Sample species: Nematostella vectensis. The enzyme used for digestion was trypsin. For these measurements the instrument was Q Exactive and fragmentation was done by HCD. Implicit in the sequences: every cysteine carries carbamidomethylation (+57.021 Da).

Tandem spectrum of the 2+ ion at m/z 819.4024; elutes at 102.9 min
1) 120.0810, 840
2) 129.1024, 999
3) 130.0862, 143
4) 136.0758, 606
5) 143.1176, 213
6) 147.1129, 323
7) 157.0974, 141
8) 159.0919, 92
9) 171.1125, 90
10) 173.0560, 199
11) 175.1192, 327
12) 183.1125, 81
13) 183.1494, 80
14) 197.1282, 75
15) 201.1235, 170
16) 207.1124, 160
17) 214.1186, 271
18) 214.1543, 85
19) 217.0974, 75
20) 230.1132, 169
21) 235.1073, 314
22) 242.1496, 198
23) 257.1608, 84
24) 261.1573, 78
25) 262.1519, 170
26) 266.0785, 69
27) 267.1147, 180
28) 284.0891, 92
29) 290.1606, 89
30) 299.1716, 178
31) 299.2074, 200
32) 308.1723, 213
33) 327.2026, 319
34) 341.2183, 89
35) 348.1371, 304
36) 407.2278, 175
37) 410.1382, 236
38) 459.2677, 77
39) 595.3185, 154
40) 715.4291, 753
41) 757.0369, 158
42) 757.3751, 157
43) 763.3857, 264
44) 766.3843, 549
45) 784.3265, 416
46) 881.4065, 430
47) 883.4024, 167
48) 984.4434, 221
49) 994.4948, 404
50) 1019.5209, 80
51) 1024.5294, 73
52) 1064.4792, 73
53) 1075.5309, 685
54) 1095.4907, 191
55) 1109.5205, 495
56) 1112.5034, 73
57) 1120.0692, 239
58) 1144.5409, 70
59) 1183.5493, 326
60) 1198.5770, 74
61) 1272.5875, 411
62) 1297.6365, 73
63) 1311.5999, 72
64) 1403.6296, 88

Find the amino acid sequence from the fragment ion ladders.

Neutral precursor mass: 1636.790 Da, from m/z 819.4024 at charge 2+.

y ions: C-terminus first, starting mass water plus a proton (19.018):
y1 147.1129: +128.0951 = K
y 784.3265: +637.2136 = residues not identified by this step
y 883.4024: +99.0759 = V
y 984.4434: +101.0410 = T
y 1112.5034: +128.0600 = Q
y 1183.5493: +71.0459 = A
y 1311.5999: +128.0506 = Q
Between the last y ion and the whole peptide (MH+): 326.20 = residues not identified by this step

Reading from the N-terminal end, the b series starts at a proton (1.007):
b 157.0974: +156.0901 = a gap that fits R, or G + V (order open)
b 214.1186: +57.0212 = G
b 327.2026: +113.0840 = L/I

Sequence with mass gaps: [gap 156.0901]GLQAQTV[gap 637.2136]K. Mass does not tell L from I, so L stands for either.

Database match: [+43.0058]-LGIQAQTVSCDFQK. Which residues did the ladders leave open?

- [+43.0058]-L: calculated 156.090, observed 156.0901
- SC[+57.0215]DFQ: calculated 637.217, observed 637.2136
Peptide mass: 1636.788 Da (calculated).

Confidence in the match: good, 85%
Peak identities:
120.0810: imm. F
129.1024: a(1)
130.0862: y(1)-NH3
147.1129: y(1)
157.0974: b(1)
214.1186: b(2)
257.1608: y(2)-H2O
299.1716: int. GIQ
299.2074: a(3)
327.2026: b(3)
784.3265: y(6)
883.4024: y(7)
984.4434: y(8)
1112.5034: y(9)
1183.5493: y(10)
1311.5999: y(11)